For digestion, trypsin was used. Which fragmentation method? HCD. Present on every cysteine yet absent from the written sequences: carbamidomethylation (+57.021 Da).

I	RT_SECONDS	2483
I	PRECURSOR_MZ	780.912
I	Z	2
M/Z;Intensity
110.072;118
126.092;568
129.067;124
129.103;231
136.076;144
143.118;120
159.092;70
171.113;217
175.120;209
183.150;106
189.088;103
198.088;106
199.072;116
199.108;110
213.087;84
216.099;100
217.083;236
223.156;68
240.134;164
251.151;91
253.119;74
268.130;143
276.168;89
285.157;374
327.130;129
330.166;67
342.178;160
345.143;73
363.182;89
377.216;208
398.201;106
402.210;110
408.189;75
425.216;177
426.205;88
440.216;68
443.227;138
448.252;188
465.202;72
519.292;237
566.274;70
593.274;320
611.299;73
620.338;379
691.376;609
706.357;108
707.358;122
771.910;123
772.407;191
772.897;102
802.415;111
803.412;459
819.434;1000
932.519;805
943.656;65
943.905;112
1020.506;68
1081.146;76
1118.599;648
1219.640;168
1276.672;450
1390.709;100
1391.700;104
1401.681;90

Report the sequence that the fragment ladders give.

Converting the precursor at m/z 780.912 (2+) to neutral mass gives 1559.809 Da.

y-ion ladder, read starting at the C-terminus, from H2O plus a proton (19.018):
y1 175.120: +156.102 = R
y2 276.168: +101.048 = T
y3 377.216: +101.048 = T
y4 448.252: +71.036 = A
y5 519.292: +71.040 = A
y6 620.338: +101.046 = T
y7 691.376: +71.038 = A
y8 819.434: +128.058 = Q
y9 932.519: +113.085 = L/I
y10 1118.599: +186.080 = W
y11 1219.640: +101.041 = T
y12 1276.672: +57.032 = G
y13 1390.709: +114.037 = N
MH+ minus the last y ion: 170.11 = perhaps A + V, or G + L/I (order unknown)

b ions in order from the N-terminus, measured from a proton (1.007):
b(n) 171.113: +170.106 = perhaps A + V, or G + L/I (order unknown)
b(n) 285.157: +114.044 = N
b(n) 342.178: +57.021 = G
b(n) 443.227: +101.049 = T

So far the sequence reads [170.106]NGTWLQATAATTR, with masses in place of the unread parts. Leu and Ile weigh the same, so both are written L.

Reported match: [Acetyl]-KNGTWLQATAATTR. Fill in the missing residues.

Gap 170.106 -> [Acetyl]-K (170.106)
The peptide's calculated mass is 1559.806 Da.

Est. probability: 0.98
Annotated peaks: 143.118: a1, 159.092: imm. W, 171.113: b1, 175.120: y1, 268.130: b2-17, 276.168: y2, 285.157: b2, 342.178: b3, 377.216: y3, 425.216: b4-18, 443.227: b4, 448.252: y4, 519.292: y5, 611.299: b5-18, 620.338: y6, 691.376: y7, 771.910: p-18(2+), 772.407: p-17(2+), 802.415: y8-17, 819.434: y8, 932.519: y9, 1118.599: y10, 1219.640: y11, 1276.672: y12, 1390.709: y13